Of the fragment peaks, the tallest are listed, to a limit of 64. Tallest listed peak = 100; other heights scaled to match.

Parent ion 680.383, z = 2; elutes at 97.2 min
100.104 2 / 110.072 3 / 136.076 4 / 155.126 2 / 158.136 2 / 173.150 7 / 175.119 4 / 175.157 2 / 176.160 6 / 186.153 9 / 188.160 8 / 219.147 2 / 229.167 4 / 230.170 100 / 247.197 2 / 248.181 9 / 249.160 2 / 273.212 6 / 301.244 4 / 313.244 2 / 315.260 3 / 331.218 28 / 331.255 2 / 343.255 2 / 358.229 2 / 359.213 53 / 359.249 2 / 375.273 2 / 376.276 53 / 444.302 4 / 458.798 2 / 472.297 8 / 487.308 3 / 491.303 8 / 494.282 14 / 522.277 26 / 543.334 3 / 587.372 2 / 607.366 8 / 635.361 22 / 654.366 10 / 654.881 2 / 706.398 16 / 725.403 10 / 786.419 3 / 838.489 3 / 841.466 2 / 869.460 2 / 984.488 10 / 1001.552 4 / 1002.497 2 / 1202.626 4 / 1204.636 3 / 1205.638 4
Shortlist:
1. (tmt)-EYLAYDK(tmt)	confident, 99%
Modified residues: a TMT 6/10/11-plex tag on the N-terminus and a TMT 6/10/11-plex tag on K7
Chemical formula: C58[13C]8H100N10[15N]2O18
Monoisotopic mass: 1358.7488 Da
Intensity explained: 75%
Cleavages seen: 6 of 6
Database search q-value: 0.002
Species: Emiliania huxleyi
Order not shown by the fragments: none
Fragment assignments: {"376.276": "y1", "491.303": "y2", "654.366": "y3", "725.403": "y4", "838.489": "y5", "1001.552": "y6", "359.213": "b1", "522.277": "b2", "635.361": "b3", "706.398": "b4", "869.460": "b5", "984.488": "b6", "359.249": "y1-NH3", "331.218": "a1", "494.282": "a2", "607.366": "a3", "841.466": "a5", "136.076": "Imm-Y", "230.170": "cleaved tag"}

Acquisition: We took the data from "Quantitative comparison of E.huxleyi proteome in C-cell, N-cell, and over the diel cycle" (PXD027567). The sample was obtained from Emiliania huxleyi. Protease used: trypsin. Instrument = Q Exactive HF; fragmentation = HCD.